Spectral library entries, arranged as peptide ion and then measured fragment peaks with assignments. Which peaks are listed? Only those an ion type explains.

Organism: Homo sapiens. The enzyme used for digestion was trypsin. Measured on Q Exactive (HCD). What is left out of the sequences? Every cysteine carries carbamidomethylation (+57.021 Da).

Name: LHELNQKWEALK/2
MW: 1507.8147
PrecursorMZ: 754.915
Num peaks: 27
110.07 30 H immonium
129.10 36 y1-H2O
130.09 15 y1-NH3
147.11 27 y1
223.16 21 a2
251.15 100 b2
260.20 15 y2
267.11 12 internal HE
331.23 16 y3
362.18 8 b3-H2O
380.19 55 b3
460.28 10 y4
493.28 9 b4
607.32 8 b5
625.32 14 b10 2+
629.84 8 y10 2+
646.35 19 y5
698.37 63 y11 2+
735.38 13 b6
746.40 11 precursor-NH3 2+
774.45 11 y6
1016.55 27 y8
1129.63 37 y9
1178.59 9 b9
1241.65 7 y10-NH3
1249.63 12 b10
1258.68 73 y10
Match confidence: 99%